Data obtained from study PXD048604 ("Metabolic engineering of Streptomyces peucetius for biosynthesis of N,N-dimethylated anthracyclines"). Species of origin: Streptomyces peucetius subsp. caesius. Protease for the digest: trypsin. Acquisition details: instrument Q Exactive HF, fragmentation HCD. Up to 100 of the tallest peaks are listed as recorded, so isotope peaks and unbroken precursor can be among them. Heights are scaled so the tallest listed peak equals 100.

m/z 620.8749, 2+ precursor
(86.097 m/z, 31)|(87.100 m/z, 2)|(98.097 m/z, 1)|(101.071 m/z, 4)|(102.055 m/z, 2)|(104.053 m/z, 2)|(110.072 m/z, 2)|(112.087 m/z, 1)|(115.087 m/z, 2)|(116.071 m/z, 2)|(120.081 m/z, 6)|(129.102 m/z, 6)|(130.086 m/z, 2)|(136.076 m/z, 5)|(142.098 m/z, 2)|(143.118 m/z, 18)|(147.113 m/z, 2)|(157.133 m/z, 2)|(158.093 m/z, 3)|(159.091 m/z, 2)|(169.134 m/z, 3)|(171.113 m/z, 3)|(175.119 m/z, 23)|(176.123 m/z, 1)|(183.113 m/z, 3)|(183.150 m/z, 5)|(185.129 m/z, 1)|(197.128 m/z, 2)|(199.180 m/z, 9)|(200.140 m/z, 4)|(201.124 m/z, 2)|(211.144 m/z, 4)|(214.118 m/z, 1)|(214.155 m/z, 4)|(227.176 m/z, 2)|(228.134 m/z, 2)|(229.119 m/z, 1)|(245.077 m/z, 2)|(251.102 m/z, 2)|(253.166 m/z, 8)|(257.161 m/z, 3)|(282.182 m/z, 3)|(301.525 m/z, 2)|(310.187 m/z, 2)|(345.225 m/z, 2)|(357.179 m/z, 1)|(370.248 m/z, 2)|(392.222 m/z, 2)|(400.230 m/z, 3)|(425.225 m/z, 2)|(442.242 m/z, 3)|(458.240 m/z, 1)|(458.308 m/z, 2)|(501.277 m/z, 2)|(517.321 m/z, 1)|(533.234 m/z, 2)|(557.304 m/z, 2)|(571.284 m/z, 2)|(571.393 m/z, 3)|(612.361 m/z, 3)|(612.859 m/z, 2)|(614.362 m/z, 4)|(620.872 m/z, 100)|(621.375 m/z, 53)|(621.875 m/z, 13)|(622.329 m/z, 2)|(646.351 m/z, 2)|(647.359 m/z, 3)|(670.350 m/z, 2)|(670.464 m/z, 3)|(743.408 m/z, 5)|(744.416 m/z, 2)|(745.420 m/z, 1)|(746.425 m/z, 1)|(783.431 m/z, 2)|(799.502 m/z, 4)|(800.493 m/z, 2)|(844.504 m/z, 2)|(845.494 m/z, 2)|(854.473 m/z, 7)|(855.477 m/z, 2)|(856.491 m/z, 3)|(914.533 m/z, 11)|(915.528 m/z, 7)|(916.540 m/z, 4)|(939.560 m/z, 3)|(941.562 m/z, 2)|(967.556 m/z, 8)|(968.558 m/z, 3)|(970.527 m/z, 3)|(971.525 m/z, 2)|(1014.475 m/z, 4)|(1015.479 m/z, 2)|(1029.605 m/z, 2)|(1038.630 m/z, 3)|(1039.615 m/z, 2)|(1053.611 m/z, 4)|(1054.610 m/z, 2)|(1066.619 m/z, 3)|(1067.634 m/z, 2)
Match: [Carbamidomethyl]-IRDEVLALVR (confidence 85%)
Molecular formula: C54H97N17O16; Error: +4.3 ppm; Intensity explained: 69%; Bonds covered: 9 of 9; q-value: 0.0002; From protein: Phosphomannomutase/phosphoglucomutase (OGH68_13780, A0ABY6I626); Protein's organism: Streptomyces peucetius; Observed mass: 1239.735 Da
Fragment ions: 620.87 = precursor 2+, 621.38 = precursor 2+ 13C, 86.10 = Imm-L/I, 175.12 = y1, 143.12 = a1, 621.88 = precursor 2+ 13C2, 914.53 = y8, 967.56 = b8, 854.47 = b7, 915.53 = y8 13C, 799.50 = y7, 1053.61 = y9-NH3, 257.16 = y2-NH3, 571.39 = y5, 670.46 = y6, 1066.62 = b9, 158.09 = y1-NH3, 612.36 = precursor-NH3 2+, 968.56 = b8 13C, 939.56 = a8, 1038.63 = a9, 442.24 = b3, 171.11 = b1, 571.28 = b4, 783.43 = b6, 245.08 = DE internal, 201.12 = EV-CO internal, 310.19 = b2-NH3, 855.48 = b7 13C, 670.35 = b5, 157.13 = LA-CO internal, 102.06 = Imm-E, 458.31 = y4, 612.86 = precursor-NH3 2+ 13C, 87.10 = Imm-L/I 13C, 370.25 = y3-NH3, 1054.61 = y9-NH3 13C, 392.22 = b6 2+, 112.09 = Imm-R-NH3, 185.13 = LA internal, 176.12 = y1 13C, 229.12 = EV internal